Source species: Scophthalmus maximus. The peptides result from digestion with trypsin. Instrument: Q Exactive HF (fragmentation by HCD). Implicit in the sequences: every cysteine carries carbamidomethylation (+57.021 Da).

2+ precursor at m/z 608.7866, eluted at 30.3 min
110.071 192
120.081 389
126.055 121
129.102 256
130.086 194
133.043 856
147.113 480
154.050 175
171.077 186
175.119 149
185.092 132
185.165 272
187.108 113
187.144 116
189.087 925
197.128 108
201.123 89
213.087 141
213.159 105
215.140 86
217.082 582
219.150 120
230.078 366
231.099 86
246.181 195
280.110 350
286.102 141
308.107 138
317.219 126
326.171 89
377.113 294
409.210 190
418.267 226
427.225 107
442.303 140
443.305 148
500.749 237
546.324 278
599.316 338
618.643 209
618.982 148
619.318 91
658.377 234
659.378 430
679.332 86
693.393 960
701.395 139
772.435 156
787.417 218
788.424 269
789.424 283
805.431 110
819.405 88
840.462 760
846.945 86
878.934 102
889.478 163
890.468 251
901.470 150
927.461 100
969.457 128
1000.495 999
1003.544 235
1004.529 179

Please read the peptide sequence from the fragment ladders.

Neutral mass 1215.559 Da (precursor m/z 608.7866, 2+).

y series, reading in from the C-terminus, initial value water plus a proton (19.018):
y1 147.113: +128.095 = K
y2 246.181: +99.068 = V
y3 317.219: +71.038 = A
y4 418.267: +101.048 = T
y5 546.324: +128.057 = Q
y6 693.393: +147.069 = F
y7 840.462: +147.069 = F
y8 1000.495: +160.033 = C(+57.02)
The whole peptide (MH+) lies 216.07 above the last y ion, matching tentatively D + T, or E + S, order unknown

Starting from a proton (1.007), the b series reads from the N-terminus:
b2 217.082: +216.075 = tentatively D + T, or E + S, order unknown
b3 377.113: +160.031 = C(+57.02)

What the steps support is [gap 216.075]CFFQTAVK; they leave the rest open.

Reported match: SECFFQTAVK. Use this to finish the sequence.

Gap 216.075 -> SE (216.075)
Whole peptide: calculated 1215.559 Da, measured 1215.559.

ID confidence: almost certain
Fragment ions: 1000.50 [y8], 693.39 [y6], 189.09 [a2], 133.04 [Imm-C(cam)], 840.46 [y7], 217.08 [b2], 147.11 [y1], 120.08 [Imm-F], 280.11 [internal CF-CO], 377.11 [b3], 546.32 [y5], 129.10 [y1-H2O], 500.75 [y8++], 418.27 [y4], 246.18 [y2], 130.09 [y1-NH3], 308.11 [internal CF], 317.22 [y3]